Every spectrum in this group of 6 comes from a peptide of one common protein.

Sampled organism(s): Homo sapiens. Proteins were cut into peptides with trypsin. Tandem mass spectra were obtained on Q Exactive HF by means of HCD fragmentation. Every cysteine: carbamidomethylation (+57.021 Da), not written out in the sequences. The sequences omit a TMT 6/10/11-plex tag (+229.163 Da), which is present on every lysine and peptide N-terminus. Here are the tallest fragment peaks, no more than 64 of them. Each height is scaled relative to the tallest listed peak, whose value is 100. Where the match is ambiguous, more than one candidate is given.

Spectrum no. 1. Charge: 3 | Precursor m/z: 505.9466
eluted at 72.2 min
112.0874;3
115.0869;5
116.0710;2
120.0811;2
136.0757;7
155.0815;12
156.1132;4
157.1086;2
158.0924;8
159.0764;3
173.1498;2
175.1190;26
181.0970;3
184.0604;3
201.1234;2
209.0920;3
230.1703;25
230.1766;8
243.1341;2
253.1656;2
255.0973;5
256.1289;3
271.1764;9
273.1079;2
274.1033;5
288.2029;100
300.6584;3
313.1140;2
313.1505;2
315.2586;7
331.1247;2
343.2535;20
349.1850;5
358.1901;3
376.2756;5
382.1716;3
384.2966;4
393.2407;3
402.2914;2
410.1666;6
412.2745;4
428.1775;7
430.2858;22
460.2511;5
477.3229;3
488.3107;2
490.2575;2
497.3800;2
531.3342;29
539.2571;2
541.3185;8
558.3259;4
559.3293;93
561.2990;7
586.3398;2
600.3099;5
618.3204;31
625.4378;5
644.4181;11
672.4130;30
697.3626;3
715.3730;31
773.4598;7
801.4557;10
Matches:
1. LSELEPGTGDLR (0.99)
Fragment assignments:
112.0874	R-NH3 immonium
155.0815	int. PG
157.1086	y1-H2O
158.0924	y1-NH3
159.0764	int. GT
175.1190	y1
230.1703	tag ion
243.1341	int. EL
256.1289	int. PGT
271.1764	y2-NH3
274.1033	int. TGD
288.2029	y2
300.6584	y6-H2O 2+
313.1505	int. PGTG
315.2586	a1
331.1247	int. GTGD
343.2535	b1
349.1850	y7-H2O 2+
358.1901	y7 2+
402.2914	a2
412.2745	b2-H2O
428.1775	int. PGTGD
430.2858	b2
460.2511	y4
531.3342	a3
541.3185	b3-H2O
559.3293	b3
561.2990	y5
600.3099	y6-H2O
618.3204	y6
644.4181	a4
672.4130	b4
697.3626	y7-H2O
715.3730	y7
773.4598	a5
801.4557	b5

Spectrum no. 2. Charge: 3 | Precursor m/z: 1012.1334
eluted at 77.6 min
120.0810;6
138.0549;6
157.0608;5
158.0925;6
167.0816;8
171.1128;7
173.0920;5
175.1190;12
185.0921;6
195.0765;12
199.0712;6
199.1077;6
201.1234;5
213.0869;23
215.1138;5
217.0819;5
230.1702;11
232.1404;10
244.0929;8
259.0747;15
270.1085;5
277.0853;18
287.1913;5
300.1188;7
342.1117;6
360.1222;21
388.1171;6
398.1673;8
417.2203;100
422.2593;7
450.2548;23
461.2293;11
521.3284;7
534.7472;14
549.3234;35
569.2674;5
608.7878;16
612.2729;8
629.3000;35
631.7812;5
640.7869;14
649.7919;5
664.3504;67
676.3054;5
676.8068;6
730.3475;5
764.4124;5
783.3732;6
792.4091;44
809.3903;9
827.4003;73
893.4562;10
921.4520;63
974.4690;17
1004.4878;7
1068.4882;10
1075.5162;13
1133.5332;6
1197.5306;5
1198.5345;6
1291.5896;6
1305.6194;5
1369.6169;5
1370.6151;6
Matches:
1. GYVDQEM(+15.99)ETALSSSSETFPTPDGQGR (0.99)
Fragment assignments:
120.0810	F immonium
158.0925	y1-NH3
171.1128	int. PT-CO
173.0920	int. TA
175.1190	y1
185.0921	int. PD-CO
199.0712	int. SE-H2O
199.1077	int. PT
201.1234	int. LS
213.0869	int. PD
215.1138	y2-NH3
217.0819	int. SE
230.1702	tag ion
232.1404	y2
244.0929	int. DQ
259.0747	int. EM(+15.99)-H2O
270.1085	int. PDG
277.0853	int. EM(+15.99)
287.1913	b1
398.1673	int. PDGQ
417.2203	y4
422.2593	a2
450.2548	b2
521.3284	a3
549.3234	b3
612.2729	y6-NH3
629.3000	y6
664.3504	b4
730.3475	y7
764.4124	a5
792.4091	b5
809.3903	y8-H2O
827.4003	y8
893.4562	a6
921.4520	b6
974.4690	y9
1004.4878	b7-CH4SO
1068.4882	b7
1075.5162	y10
1133.5332	b8-CH4SO
1197.5306	b8
1198.5345	b8 13C
1291.5896	y12
1305.6194	b10-CH4SO
1369.6169	b10
1370.6151	b10 13C

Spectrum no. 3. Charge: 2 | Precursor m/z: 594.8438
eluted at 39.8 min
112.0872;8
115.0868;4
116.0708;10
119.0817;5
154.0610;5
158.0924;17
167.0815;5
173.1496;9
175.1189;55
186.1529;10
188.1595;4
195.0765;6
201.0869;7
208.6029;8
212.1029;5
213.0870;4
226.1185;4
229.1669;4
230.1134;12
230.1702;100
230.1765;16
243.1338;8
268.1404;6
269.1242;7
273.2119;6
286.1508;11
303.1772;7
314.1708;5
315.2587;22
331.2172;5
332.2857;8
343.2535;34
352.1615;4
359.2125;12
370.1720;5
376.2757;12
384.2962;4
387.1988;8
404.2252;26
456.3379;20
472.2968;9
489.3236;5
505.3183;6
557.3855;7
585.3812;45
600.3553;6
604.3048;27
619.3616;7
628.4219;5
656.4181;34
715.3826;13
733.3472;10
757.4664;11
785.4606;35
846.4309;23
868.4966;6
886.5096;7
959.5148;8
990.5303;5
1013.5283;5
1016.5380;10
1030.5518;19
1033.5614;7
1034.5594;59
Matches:
1. LLEAETQR (0.99)
Fragment assignments:
112.0872	R-NH3 immonium
158.0924	y1-NH3
175.1189	y1
201.0869	int. EA
212.1029	int. TQ-H2O
230.1134	int. TQ
230.1702	tag ion
243.1338	int. LE
286.1508	y2-NH3
303.1772	y2
314.1708	int. LEA
315.2587	a1
343.2535	b1
387.1988	y3-NH3
404.2252	y3
456.3379	b2
557.3855	a3
585.3812	b3
604.3048	y5
628.4219	a4
656.4181	b4
733.3472	y6
757.4664	a5
785.4606	b5
846.4309	y7
868.4966	b6-H2O
886.5096	b6

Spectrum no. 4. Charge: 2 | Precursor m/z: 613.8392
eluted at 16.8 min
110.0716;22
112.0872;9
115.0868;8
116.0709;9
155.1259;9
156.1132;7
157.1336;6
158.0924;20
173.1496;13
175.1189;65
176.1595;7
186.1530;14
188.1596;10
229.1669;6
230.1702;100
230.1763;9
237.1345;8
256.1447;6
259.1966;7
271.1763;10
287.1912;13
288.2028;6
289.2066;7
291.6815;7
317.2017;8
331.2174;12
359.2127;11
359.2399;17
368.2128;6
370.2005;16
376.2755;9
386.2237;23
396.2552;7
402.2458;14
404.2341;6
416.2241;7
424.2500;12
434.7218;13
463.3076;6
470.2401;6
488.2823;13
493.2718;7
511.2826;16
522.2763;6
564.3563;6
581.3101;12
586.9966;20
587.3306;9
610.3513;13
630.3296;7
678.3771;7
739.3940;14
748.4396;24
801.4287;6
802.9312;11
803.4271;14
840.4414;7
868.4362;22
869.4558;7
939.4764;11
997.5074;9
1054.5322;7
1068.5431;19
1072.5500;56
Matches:
1. GHSVEEALR (0.99)
Fragment assignments:
110.0716	H immonium
112.0872	R-NH3 immonium
158.0924	y1-NH3
175.1189	y1
230.1702	tag ion
259.1966	a1
271.1763	y2-NH3
287.1912	b1
288.2028	y2
359.2399	y3
370.2005	b5 2+
396.2552	a2
424.2500	b2
434.7218	b6 2+
470.2401	b7 2+
488.2823	y4
493.2718	b3-H2O
511.2826	b3
610.3513	b4
739.3940	b5
803.4271	y7
840.4414	a6
868.4362	b6
939.4764	b7

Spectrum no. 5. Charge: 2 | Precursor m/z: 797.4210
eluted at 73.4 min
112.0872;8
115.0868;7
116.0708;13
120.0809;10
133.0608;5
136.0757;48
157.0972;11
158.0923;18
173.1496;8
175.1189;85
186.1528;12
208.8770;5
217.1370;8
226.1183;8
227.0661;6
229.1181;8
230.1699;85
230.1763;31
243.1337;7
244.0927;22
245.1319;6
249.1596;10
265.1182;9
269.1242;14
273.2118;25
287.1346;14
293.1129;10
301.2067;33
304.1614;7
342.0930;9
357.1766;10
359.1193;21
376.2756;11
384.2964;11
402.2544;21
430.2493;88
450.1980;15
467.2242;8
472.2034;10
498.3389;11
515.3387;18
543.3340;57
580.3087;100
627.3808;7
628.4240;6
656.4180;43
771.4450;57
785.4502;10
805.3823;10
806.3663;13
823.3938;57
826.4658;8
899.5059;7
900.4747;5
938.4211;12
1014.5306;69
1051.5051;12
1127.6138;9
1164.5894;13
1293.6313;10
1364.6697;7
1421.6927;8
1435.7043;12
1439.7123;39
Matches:
1. AEIIDQDLYER (0.99)
Fragment assignments:
112.0872	R-NH3 immonium
136.0757	Y immonium
158.0923	y1-NH3
175.1189	y1
229.1181	int. ID
230.1699	tag ion
243.1337	int. EI
244.0927	int. DQ
265.1182	int. YE-CO
273.2118	a1
287.1346	y2-NH3
293.1129	int. YE
301.2067	b1
304.1614	y2
357.1766	int. IDQ
359.1193	int. DQD
402.2544	a2
430.2493	b2
450.1980	y3-NH3
467.2242	y3
472.2034	int. IDQD
515.3387	a3
543.3340	b3
580.3087	y4
628.4240	a4
656.4180	b4
771.4450	b5
805.3823	y6-H2O
806.3663	y6-NH3
823.3938	y6
899.5059	b6
938.4211	y7
1014.5306	b7
1051.5051	y8
1127.6138	b8
1164.5894	y9
1293.6313	y10

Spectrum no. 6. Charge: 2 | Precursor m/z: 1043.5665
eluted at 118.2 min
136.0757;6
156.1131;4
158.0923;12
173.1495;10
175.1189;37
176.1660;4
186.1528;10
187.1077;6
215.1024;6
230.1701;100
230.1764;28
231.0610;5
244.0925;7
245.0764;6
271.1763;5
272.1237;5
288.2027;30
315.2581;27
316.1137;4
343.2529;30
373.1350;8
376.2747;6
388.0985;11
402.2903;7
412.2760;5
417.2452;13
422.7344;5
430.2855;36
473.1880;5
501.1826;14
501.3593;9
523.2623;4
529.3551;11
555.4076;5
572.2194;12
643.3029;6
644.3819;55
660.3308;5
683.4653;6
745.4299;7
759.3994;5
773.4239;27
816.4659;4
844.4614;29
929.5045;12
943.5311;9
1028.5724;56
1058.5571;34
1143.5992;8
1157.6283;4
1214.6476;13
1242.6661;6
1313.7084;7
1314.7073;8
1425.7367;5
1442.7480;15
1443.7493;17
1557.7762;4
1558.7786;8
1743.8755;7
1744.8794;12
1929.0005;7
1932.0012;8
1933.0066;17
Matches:
1. LSVDEAVDVGLVNEELR (0.99)
Fragment assignments:
158.0923	y1-NH3
175.1189	y1
187.1077	int. SV
215.1024	int. VD
230.1701	tag ion
244.0925	int. NE
245.0764	int. DE
271.1763	y2-NH3
272.1237	int. DVG
288.2027	y2
315.2581	a1
316.1137	int. DEA
343.2529	b1
373.1350	int. NEE
402.2903	a2
412.2760	b2-H2O
417.2452	y3
430.2855	b2
501.3593	a3
529.3551	b3
643.3029	y5-NH3
644.3819	b4
660.3308	y5
745.4299	a5
759.3994	y6
773.4239	b5
816.4659	a6
844.4614	b6
929.5045	y8
943.5311	b7
1028.5724	y9
1058.5571	b8
1143.5992	y10
1157.6283	b9
1214.6476	b10
1242.6661	y11
1313.7084	y12
1314.7073	y12 13C
1442.7480	y13
1443.7493	y13 13C
1557.7762	y14
1558.7786	y14 13C
1743.8755	y16
1744.8794	y16 13C

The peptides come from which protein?
Epiplakin (EPPK1, P58107).